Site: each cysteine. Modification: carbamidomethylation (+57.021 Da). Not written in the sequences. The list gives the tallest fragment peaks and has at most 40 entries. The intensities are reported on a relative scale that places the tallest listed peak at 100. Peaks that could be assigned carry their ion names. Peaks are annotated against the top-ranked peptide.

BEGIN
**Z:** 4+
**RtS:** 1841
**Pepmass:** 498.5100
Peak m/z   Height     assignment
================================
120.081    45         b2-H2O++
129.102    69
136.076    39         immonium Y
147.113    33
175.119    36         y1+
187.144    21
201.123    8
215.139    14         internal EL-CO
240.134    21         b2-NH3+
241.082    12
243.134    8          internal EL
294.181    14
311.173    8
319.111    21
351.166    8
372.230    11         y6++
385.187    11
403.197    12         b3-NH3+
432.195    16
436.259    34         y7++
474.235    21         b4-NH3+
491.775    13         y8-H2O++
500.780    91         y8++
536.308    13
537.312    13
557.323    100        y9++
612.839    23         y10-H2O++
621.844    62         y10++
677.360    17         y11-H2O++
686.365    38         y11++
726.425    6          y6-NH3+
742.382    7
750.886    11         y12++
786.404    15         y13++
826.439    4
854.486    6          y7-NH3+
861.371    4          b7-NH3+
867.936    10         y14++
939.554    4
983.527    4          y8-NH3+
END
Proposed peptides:
#1 QKYAEEELEQVREALR	0.99
Formula: C85H139N25O30
Precursor mass error: -0.5 ppm
Matched intensity: 71%
Cleavages seen: 10 of 15
Protein match: Stromal interaction molecule 1 (STIM1, Q13586)
Precursor neutral mass: 1990.011 Da

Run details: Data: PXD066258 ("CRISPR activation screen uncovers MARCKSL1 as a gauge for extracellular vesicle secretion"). Taxon: Homo sapiens. The proteins had been digested by trypsin. Fragmentation type: HCD.